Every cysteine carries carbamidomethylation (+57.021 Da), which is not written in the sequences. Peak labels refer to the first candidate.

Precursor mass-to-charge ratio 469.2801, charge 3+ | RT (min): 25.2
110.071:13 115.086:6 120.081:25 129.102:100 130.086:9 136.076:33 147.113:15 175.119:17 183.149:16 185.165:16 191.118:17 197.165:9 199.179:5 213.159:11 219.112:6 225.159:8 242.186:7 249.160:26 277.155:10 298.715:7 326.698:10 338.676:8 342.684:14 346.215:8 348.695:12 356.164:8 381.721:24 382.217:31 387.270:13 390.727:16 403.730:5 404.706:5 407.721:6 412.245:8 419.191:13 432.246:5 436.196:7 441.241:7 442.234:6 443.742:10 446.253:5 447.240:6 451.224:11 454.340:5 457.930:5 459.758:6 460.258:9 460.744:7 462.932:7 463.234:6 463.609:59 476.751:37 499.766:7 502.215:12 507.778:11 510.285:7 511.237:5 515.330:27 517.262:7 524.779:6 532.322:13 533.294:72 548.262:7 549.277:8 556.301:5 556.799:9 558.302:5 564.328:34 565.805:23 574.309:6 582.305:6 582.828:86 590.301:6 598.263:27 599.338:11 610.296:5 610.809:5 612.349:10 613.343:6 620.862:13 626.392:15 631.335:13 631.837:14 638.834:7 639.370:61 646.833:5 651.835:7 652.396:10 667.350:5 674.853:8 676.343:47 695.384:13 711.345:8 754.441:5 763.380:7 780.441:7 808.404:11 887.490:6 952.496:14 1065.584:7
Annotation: 175.119 y1; 387.270 y3; 515.330 y4; 326.698 y5^2; 780.441 y6; 390.727 y6^2; 952.496 y8; 476.751 y8^2; 1065.584 y9; 533.294 y9^2; 582.828 y10^2; 639.370 y11^2; 242.186 b2; 454.340 b4; 626.392 b6; 754.441 b7; 446.253 b8^2; 510.285 b9^2; 382.217 y6-NH3^2; 524.779 y9-NH3^2; 574.309 y10-NH3^2; 225.159 b2-NH3; 463.609 precursor-NH3^3; 110.071 imm H
Sequences that fit:
* KLVLGDQHQLVR (confidence 99%)
Modifications: none; Theoretical neutral mass: 1404.8201 Da; Share of listed intensity explained: 37%; Observed mass: 1404.818 Da; Stretches of unproven order: G5-D6, L10-V11

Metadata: Conditions of this sample: run type: standard. Fragmentation used: HCD. The peptides are synthetic standards.